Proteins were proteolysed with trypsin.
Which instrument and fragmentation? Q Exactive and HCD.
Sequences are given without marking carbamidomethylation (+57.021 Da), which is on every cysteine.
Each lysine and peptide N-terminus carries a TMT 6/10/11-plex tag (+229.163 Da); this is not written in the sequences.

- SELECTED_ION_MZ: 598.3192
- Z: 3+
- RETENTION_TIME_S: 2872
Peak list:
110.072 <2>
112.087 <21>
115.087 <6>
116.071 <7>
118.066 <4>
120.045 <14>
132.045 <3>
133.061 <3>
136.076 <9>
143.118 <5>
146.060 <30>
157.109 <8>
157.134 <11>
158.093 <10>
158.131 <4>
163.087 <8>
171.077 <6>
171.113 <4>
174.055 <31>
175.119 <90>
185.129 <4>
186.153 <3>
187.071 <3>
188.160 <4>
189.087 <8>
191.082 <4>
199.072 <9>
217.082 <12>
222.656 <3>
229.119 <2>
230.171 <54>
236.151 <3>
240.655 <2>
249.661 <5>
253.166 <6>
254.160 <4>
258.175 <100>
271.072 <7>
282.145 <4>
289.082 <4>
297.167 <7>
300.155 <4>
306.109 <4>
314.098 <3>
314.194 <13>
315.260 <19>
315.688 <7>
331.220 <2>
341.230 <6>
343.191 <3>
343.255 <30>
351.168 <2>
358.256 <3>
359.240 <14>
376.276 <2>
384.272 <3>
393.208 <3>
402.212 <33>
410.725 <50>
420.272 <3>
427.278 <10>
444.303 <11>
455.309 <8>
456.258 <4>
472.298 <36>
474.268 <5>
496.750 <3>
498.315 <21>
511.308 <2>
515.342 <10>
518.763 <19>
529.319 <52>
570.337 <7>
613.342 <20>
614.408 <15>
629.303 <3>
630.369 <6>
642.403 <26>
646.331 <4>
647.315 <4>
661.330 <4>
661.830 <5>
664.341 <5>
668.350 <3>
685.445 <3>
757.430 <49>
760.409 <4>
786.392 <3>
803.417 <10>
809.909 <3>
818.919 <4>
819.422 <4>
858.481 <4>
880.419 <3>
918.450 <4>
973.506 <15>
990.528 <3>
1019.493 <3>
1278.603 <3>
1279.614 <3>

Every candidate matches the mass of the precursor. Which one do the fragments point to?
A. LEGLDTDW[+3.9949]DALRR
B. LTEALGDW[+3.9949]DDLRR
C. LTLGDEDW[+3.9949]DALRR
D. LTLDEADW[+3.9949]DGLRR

LEGLDTDW[+3.9949]DALRR, choice A.

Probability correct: 90%
Ion assignments: Imm-R-NH3 112.087 | internal GL-CO 143.118 | y1-H2O 157.109 | internal AL-CO 157.134 | y1-NH3 158.093 | internal GL 171.113 | y1 175.119 | internal AL 185.129 | internal EG 187.071 | internal DT-CO 189.087 | internal DT-H2O 199.072 | internal DT 217.082 | y3^2+ 222.656 | internal LD 229.119 | tag ion 230.171 | y4-NH3^2+ 249.661 | y4^2+ 258.175 | internal EGL-H2O 282.145 | internal EGL 300.155 | internal DW[+3.9949] 306.109 | y2-NH3 314.194 | a1 315.260 | y5^2+ 315.688 | y2 331.220 | internal ALR 341.230 | b1 343.255 | y6-NH3^2+ 402.212 | y6^2+ 410.725 | y3-NH3 427.278 | y3 444.303 | internal DALR 456.258 | b2 472.298 | y4-NH3 498.315 | b3-H2O 511.308 | y4 515.342 | y8^2+ 518.763 | b3 529.319 | y5-NH3 613.342 | a4 614.408 | y5 630.369 | b4 642.403 | y11^2+ 661.330 | y11^2+ 13C 661.830 | b5 757.430 | y6-NH3 803.417 | b6 858.481 | y7-NH3 918.450 | b7 973.506 | y8-NH3 1019.493 | b9 1278.603 | b9 13C 1279.614